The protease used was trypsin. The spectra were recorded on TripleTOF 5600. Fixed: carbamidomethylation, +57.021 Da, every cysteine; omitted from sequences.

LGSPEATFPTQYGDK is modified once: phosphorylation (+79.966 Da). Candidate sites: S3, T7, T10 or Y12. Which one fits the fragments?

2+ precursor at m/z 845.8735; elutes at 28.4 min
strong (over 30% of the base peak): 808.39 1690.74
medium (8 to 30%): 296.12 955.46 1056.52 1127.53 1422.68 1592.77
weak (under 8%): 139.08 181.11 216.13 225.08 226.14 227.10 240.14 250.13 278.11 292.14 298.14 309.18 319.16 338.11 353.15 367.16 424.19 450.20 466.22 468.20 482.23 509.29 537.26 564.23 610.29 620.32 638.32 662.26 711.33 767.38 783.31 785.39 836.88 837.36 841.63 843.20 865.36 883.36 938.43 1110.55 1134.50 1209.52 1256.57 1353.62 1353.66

The modified site is S3, giving LGS[+79.9663]PEATFPTQYGDK. b3 at 338.11, y9 at 1056.52 and y10 at 1127.53 can be matched with the modification on S3, but not with it on T7. Putting the modification on S3 matches y7 at 808.39, y8 at 955.46 and y10 at 1127.53; putting it on T10 does not. Evidence: y7 at 808.39, y8 at 955.46 and y10 at 1127.53. Fits S3. Does not fit Y12.

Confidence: high, 99%
Peak labels:
240.14: b3-98
298.14: internal PEA
319.16: y3
338.11: b3
450.20: internal TQYG
466.22: b5-98
482.23: y4
610.29: y5
638.32: b7-98
711.33: y6
785.39: b8-98
808.39: y7
836.88: prec-18(2+)
837.36: prec-17(2+)
865.36: b8-18
883.36: b8
938.43: y8-17
955.46: y8
1056.52: y9
1127.53: y10
1209.52: b11
1256.57: y11
1353.62: y12
1422.68: y13-98
1690.74: prec